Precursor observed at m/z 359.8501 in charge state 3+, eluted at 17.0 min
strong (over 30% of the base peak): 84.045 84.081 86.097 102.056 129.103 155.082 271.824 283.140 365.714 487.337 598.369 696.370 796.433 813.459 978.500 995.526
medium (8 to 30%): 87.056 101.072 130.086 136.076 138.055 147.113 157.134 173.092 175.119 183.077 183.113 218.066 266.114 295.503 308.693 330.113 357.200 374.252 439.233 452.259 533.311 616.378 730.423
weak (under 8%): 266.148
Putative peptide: EAM(ox)NEIRAK, 99%
Modifications: oxidation on M3; Elemental formula: C43H76N14O16S; Calculated monoisotopic mass: 1076.5284 Da; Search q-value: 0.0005; Source protein: Sperm-associated antigen 7 (SPAG7, O75391); Protein's organism: Homo sapiens
Ion assignments: 84.045 = immonium E-H2O, 84.081 = immonium K-NH3, 86.097 = immonium L/I, 87.056 = immonium N, 102.056 = a1, 129.103 = y1-H2O, 130.086 = y1-NH3, 147.113 = y1, 173.092 = a2, 183.077 = b2-H2O, 308.693 = y5++, 330.113 = b3-H2O, 357.200 = y6-NH3++, 365.714 = y6++, 374.252 = y3, 439.233 = y7++, 487.337 = y4, 598.369 = y5-H2O, 616.378 = y5, 730.423 = y6, 813.459 = y7-CH4SO

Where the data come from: Material from Homo sapiens was analysed. Sample conditions: extract: MHC class I immunoprecipitated peptides. The spectra come from peptides that were not subjected to protease digestion. Note that the instrument was orbitrap.